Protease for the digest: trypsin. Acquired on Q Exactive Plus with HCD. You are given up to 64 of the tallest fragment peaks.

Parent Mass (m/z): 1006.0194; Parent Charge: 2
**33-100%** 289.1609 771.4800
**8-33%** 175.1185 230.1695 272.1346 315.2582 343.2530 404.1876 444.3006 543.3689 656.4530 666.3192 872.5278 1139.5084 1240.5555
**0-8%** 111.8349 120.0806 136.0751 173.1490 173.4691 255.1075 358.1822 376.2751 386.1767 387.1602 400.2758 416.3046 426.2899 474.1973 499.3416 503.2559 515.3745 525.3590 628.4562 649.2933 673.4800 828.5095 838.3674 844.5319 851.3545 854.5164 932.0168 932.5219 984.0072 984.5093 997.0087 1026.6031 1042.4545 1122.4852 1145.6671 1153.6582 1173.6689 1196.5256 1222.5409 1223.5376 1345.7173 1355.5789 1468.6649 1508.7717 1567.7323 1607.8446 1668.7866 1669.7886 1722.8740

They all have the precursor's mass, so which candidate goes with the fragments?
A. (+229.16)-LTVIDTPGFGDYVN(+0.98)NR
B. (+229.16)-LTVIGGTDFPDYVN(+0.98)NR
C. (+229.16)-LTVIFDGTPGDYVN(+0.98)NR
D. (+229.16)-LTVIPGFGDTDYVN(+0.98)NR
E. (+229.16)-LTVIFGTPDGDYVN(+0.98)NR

Answer A: (+229.16)-LTVIDTPGFGDYVN(+0.98)NR. Matching b and y ions: 25 for A, 17 for B, 19 for C, 17 for D and 19 for E.

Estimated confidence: very strong
Marked peaks: 120.08 F immonium, 136.08 Y immonium, 175.12 y1, 230.17 whole tag, 272.13 y2-NH3, 289.16 y2, 315.26 a1, 343.25 b1, 386.18 y3-H2O, 387.16 y3-NH3, 404.19 y3, 416.30 a2, 426.29 b2-H2O, 444.30 b2, 474.20 internal-PGFGD, 503.26 y4, 515.37 a3, 525.36 b3-H2O, 543.37 b3, 628.46 a4, 649.29 y5-NH3, 656.45 b4, 666.32 y5, 771.48 b5, 838.37 y7, 844.53 a6, 854.52 b6-H2O, 872.53 b6, 997.01 parent-H2O++, 1026.60 b8, 1042.45 y9, 1122.49 y10-NH3, 1139.51 y10, 1145.67 a9, 1173.67 b9, 1222.54 y11-H2O, 1223.54 y11-NH3, 1240.56 y11, 1345.72 b11, 1355.58 y12, 1468.66 y13, 1508.77 b12, 1567.73 y14, 1607.84 b13, 1668.79 y15, 1669.79 y15 isotope, 1722.87 b14